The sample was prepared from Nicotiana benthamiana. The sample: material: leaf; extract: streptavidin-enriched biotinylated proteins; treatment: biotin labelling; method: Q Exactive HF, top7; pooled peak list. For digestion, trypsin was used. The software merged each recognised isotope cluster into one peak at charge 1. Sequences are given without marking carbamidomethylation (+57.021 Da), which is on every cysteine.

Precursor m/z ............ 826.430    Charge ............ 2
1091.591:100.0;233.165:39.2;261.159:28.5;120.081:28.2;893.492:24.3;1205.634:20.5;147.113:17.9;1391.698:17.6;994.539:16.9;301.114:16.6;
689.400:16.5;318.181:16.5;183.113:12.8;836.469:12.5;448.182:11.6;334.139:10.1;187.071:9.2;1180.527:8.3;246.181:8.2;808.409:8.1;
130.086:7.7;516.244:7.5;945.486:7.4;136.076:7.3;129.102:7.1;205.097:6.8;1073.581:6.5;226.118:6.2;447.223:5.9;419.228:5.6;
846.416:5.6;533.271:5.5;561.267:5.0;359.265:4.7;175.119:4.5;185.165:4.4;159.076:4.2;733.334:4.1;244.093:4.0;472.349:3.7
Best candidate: IFGENPTGFGCLLVK
Conf.: 99%
PTMs: only the fixed ones | Theoretical neutral mass: 1650.8440 Da | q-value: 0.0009 | Neutral mass: 1650.845 Da | Stretches of unproven order: I1-F2, G10-C11
Fragment annotation: 120.081 is imm F; 129.102 is y1-H2O; 130.086 is y1-NH3; 147.113 is y1; 159.076 is int TG; 187.071 is int GE; 205.097 is int FG; 233.165 is a2; 244.093 is int EN; 246.181 is y2; 261.159 is b2; 301.114 is int GEN; 318.181 is b3; 334.139 is int FGE; 359.265 is y3; 419.228 is a4; 447.223 is b4; 448.182 is int FGEN; 472.349 is y4; 533.271 is a5; 561.267 is b5; 689.400 is y6; 836.469 is y7; 893.492 is y8; 994.539 is y9; 1073.581 is y10-H2O; 1091.591 is y10; 1205.634 is y11; 1391.698 is y13